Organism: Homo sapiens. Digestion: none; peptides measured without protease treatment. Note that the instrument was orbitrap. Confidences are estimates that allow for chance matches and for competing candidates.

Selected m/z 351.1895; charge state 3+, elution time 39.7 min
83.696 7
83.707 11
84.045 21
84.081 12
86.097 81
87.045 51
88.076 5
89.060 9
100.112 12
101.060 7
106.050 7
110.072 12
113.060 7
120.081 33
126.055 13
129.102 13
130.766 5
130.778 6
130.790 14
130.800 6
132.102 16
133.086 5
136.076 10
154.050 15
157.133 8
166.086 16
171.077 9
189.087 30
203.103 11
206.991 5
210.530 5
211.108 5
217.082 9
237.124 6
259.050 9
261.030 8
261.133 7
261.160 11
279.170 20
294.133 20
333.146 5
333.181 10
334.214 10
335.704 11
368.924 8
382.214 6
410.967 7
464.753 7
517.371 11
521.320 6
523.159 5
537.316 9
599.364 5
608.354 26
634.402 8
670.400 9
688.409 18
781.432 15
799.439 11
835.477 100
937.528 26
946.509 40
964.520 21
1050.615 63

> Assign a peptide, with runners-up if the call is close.
- SESNLRKAF (almost certain, 99%)

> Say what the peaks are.
84.045 [imm(E-H2O)], 84.081 [imm(K-NH3)], 86.097 [imm(L/I)], 120.081 [imm(F)], 166.086 [y1], 189.087 [a2], 217.082 [b2], 237.124 [y2], 261.160 [y4++], 521.320 [y4], 634.402 [y5], 835.477 [y7], 946.509 [y8-H2O], 964.520 [y8]

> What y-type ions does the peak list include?
y1, y2, y4, y5, y7 and y8.

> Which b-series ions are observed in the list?
b2.

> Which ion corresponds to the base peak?
m/z 835.477 is y7: the last 7 residues (SNLRKAF), charge 1+.